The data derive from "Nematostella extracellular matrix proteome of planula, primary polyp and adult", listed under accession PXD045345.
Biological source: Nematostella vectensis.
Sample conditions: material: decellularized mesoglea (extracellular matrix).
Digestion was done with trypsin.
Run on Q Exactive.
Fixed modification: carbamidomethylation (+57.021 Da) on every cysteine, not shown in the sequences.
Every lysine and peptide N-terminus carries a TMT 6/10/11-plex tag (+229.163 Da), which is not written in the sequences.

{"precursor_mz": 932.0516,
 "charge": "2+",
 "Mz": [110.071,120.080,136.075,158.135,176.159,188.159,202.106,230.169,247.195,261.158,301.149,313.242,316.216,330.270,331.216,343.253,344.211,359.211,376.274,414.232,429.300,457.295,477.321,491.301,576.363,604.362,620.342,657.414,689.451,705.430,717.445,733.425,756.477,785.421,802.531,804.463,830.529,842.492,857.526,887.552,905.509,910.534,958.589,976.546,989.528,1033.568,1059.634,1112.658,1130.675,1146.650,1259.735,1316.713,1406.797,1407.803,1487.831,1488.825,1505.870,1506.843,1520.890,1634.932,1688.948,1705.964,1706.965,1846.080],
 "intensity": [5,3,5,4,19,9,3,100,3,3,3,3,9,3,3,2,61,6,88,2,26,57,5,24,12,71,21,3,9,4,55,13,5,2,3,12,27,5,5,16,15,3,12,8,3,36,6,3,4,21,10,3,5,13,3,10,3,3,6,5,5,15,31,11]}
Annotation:
ion	m/z
immonium F	120.08
tag ion	230.17
internal LF	261.16
internal GATA	301.15
a1	316.22
b1	344.21
y1	376.27
a2	429.30
b2	457.30
y2	491.30
a3	576.36
b3	604.36
y3	620.34
a4	689.45
b4	717.45
y4	733.43
a5	802.53
y5	804.46
b5	830.53
b6	887.55
y6	905.51
b7	958.59
y7	976.55
y8	1033.57
b8	1059.63
b9-H2O	1112.66
b9	1130.68
y9	1146.65
y10	1259.74
y11	1406.80
b12	1487.83
Sequence: NLFLLGATAIEDK
Probability correct: 0.99
Other candidates: n/a
Modified residues: only the fixed ones
Chemical formula: C80[13C]8H145N17[15N]2O24
Intensity explained: 78%
Bonds covered: 12 of 12
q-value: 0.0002
Protein: Phospholipid-transporting ATPase (NEMVEDRAFT_v1g10129, A7SJW8)
Location: 621-633
Observed mass: 1862.089 Da
Order not fixed by the main ion series: none